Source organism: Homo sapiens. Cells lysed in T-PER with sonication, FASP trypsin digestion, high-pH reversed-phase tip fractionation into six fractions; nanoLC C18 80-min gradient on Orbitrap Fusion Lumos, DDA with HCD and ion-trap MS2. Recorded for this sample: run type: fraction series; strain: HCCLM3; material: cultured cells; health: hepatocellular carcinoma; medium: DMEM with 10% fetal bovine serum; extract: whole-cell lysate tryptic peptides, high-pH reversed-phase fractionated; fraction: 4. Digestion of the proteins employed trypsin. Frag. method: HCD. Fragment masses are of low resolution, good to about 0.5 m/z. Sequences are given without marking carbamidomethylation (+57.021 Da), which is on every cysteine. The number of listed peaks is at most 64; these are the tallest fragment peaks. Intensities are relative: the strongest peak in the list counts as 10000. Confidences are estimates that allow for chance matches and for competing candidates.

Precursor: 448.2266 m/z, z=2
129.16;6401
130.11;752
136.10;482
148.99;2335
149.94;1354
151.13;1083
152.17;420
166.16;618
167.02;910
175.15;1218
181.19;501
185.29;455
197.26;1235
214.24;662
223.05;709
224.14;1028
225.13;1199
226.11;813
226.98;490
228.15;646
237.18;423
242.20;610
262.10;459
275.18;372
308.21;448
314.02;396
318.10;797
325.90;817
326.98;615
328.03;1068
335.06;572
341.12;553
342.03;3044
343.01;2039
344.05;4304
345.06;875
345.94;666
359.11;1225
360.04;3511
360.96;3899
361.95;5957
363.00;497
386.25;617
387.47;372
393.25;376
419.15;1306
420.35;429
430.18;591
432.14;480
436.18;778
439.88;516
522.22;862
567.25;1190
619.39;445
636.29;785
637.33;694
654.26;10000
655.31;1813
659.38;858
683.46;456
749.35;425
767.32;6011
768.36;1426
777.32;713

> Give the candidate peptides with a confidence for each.
* KLSMTCR: near certain

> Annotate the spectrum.
175.15 y1; 335.06 y2; 436.18 y3; 567.25 y4; 654.26 y5; 328.03 y5++; 767.32 y6; 242.20 b2; 318.10 y2-NH3; 419.15 y3-NH3; 636.29 y5-H2O; 749.35 y6-H2O; 224.14 b2-H2O; 225.13 b2-NH3; 214.24 a2; 420.35 y3-NH3 isotope; 655.31 y5 isotope; 768.36 y6 isotope

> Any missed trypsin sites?
1 missed, following K1.

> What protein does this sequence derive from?
Phosducin-like protein (PDCL, Q13371), residues 90 to 96.

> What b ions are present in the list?
b2.